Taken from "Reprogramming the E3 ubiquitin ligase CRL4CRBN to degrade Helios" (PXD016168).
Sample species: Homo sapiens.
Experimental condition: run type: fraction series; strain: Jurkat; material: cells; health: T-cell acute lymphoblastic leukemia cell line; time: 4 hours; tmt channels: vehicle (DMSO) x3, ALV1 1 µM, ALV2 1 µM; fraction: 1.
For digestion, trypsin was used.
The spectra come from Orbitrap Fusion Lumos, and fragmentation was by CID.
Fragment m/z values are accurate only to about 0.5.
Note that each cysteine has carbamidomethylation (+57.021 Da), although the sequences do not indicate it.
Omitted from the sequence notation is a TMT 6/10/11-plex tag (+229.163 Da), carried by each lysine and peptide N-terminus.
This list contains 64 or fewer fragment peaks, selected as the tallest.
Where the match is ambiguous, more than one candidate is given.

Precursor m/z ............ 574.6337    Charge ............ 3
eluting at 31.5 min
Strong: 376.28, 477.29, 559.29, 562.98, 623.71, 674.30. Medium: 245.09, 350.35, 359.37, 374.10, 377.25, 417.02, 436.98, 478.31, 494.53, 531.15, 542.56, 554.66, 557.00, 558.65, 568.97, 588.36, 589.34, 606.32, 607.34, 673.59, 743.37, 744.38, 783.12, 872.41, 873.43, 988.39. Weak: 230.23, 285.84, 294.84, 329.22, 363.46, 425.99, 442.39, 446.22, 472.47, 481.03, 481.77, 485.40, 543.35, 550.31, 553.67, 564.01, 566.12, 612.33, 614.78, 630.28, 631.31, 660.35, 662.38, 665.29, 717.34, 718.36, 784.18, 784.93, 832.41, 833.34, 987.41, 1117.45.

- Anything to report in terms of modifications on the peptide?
  No.

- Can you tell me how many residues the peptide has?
  Its length is 11 residues.

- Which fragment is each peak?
  376.28 (y1 +K), 477.29 (y2 +T), 606.32 (y3 +E), 425.99 (y5^2+ +DE), 446.22 (b2 +ES), 630.28 (b4 +PS), 743.37 (b5 +L), 872.41 (b6 +E), 436.98 (b6^2+), 987.41 (b7 +D), 494.53 (b7^2+), 558.65 (b8^2+ +E), 623.71 (b9^2+ +E), 674.30 (b10^2+ +T), 588.36 (y3-H2O), 717.34 (y4-H2O), 832.41 (y5-H2O), 612.33 (b4-H2O), 485.40 (b7-H2O^2+), 568.97 (precursor-H2O^3+), 377.25 (y1 iso1), 478.31 (y2 iso1)

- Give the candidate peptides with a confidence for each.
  {"ESPSLEDEETK": "99%"}

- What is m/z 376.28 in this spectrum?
  The ion at m/z 376.28 is y1, corresponding to the last residue (K), charge 1+.

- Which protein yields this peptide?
  Remodeling and spacing factor 1 (RSF1, Q96T23), residues 226 to 236.

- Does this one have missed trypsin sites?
  No, none.

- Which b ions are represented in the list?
  b2, b4, b5, b6, b7, b8, b9 and b10.